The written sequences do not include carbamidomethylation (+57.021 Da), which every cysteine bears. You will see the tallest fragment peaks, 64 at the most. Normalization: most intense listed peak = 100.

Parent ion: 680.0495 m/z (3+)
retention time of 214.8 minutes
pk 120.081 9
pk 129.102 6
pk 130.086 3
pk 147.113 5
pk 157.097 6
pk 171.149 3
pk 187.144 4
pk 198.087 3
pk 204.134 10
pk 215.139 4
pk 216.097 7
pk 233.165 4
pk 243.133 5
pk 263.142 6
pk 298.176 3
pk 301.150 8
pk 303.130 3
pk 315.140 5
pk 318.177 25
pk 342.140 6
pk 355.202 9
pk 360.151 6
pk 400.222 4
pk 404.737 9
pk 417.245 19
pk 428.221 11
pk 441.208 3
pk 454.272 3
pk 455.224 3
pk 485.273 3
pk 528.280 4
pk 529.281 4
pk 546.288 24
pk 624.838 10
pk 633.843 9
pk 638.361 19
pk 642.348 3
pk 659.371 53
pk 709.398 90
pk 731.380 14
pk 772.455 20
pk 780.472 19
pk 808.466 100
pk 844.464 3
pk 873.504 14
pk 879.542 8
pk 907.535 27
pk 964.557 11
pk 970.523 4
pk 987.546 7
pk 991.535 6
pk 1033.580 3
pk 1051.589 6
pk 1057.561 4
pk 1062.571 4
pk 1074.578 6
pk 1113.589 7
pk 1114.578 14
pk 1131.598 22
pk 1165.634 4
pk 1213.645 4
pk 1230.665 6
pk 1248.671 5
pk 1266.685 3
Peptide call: [+43.0058]-DRLPLAVVGSNTIIEVNGK (firm)
Modifications: carbamylation on the N-terminus; Molecular formula: C88H152N26O29; Backbone bonds with an ion: 17 of 18; Protein's organism: Homo sapiens; Neutral mass: 2037.127 Da; Stretches of unproven order: D1-R2
Ion assignments:
* 129.10 = y1-18
* 130.09 = y1-17
* 147.11 = y1
* 157.10 = internal VG
* 187.14 = internal TI-28
* 198.09 = internal NT-18
* 204.13 = y2
* 215.14 = internal TI
* 216.10 = internal NT
* 243.13 = internal IE
* 263.14 = b4^2+
* 301.15 = y3-17
* 303.13 = internal SNT
* 315.14 = b2
* 318.18 = y3
* 355.20 = b6^2+
* 360.15 = internal GSNT
* 404.74 = b7^2+
* 417.25 = y4
* 428.22 = b3
* 454.27 = b8^2+
* 485.27 = y9-18^2+
* 528.28 = y5-18
* 529.28 = y10-17^2+
* 546.29 = y5
* 624.84 = b12-18^2+
* 633.84 = b12^2+
* 638.36 = b5
* 642.35 = y6-17
* 659.37 = y6
* 709.40 = b6
* 772.46 = y7
* 780.47 = a7
* 808.47 = b7
* 873.50 = y8
* 879.54 = a8
* 907.54 = b8
* 964.56 = b9
* 970.52 = y9-17
* 987.55 = y9
* 1033.58 = b10-18
* 1051.59 = b10
* 1074.58 = y10
* 1113.59 = y11-18
* 1114.58 = y11-17
* 1131.60 = y11
* 1165.63 = b11
* 1213.65 = y12-17
* 1230.67 = y12
* 1248.67 = b12-18
* 1266.69 = b12

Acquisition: Source species: Homo sapiens. The digest was prepared with trypsin. Fragmentation was carried out by HCD.